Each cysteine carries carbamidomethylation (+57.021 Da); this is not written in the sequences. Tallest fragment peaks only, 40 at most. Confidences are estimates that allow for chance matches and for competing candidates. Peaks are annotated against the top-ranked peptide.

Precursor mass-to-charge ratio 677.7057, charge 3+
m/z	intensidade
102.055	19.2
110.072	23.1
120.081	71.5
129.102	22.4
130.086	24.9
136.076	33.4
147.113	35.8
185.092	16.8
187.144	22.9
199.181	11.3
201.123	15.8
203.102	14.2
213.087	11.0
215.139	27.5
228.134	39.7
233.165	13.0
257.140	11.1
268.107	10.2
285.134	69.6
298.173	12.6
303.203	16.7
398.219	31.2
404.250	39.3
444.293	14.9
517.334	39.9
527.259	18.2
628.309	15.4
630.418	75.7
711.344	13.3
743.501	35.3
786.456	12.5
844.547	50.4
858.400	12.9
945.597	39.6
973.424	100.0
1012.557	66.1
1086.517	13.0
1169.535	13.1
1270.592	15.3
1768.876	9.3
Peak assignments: y1 +K = 147.113 | y3 +GV = 303.203 | y4 +T = 404.250 | y5 +I = 517.334 | y6 +I = 630.418 | y7 +L = 743.501 | y8 +T = 844.547 | y9 +T = 945.597 | b2 +FH = 285.134 | b3 +I = 398.219 | b4 +E = 527.259 | b5 +T = 628.309 | b7 +TE = 858.400 | b8 +D = 973.424 | b9 +L = 1086.517 | y1-H2O = 129.102 | y1-NH3 = 130.086 | b6-H2O = 711.344 | b11-H2O = 1270.592 | a2 = 257.140 | int(TT-H2O) = 185.092 | int(LT-CO) = 187.144 | int(TT) = 203.102 | int(LT) = 215.139 | E immonium = 102.055 | H immonium = 110.072 | F immonium = 120.081
What it could be:
#1 FHIETTEDLTTLIITGVK - 0.99
Monoisotopic mass: 2030.0936 Da
Bonds covered: 14 of 17
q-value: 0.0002
Protein match: Titin isoform X1 (ttn.2, A0AC58GHF7)
Order taken from the database: F1-H2, T6-E7, G16-V17

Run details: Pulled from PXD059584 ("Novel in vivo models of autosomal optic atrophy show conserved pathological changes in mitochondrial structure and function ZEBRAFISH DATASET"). Sample source (organism): Danio rerio. Sample conditions: material: larval heads. For digestion, trypsin was used. Instrument: Q Exactive. Fragment peaks have been charge-reduced to 1+ wherever their charge could be determined.